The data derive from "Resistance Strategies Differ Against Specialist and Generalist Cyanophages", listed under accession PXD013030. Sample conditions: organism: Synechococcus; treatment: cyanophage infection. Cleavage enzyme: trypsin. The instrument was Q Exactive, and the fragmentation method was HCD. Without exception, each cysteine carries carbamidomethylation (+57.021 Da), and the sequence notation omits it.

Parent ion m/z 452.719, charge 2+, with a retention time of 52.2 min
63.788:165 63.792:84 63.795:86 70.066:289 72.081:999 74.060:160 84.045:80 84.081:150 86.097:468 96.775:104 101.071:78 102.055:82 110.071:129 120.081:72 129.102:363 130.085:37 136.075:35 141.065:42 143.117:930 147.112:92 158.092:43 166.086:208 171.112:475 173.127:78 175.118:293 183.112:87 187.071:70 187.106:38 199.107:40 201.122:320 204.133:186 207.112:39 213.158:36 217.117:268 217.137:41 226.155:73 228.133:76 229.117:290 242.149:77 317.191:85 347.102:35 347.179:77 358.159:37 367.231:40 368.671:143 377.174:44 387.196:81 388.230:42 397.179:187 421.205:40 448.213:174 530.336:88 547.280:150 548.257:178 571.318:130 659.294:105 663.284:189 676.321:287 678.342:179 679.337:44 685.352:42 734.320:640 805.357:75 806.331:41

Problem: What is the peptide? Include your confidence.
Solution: AVADCAAAR (99%)

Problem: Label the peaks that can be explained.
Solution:
  175.118 y1
  317.191 y3
  388.230 y4
  548.257 y5
  663.284 y6
  734.320 y7
  171.112 b2
  242.149 b3
  158.092 y1-NH3
  143.117 a2
  347.102 int ADC
  72.081 Imm-V

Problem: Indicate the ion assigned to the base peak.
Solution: It is Imm-V at m/z 72.081: the immonium ion of valine.

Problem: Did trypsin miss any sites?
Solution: Zero missed sites.

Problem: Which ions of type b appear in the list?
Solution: b2 and b3.

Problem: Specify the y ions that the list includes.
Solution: y1, y3, y4, y5, y6 and y7.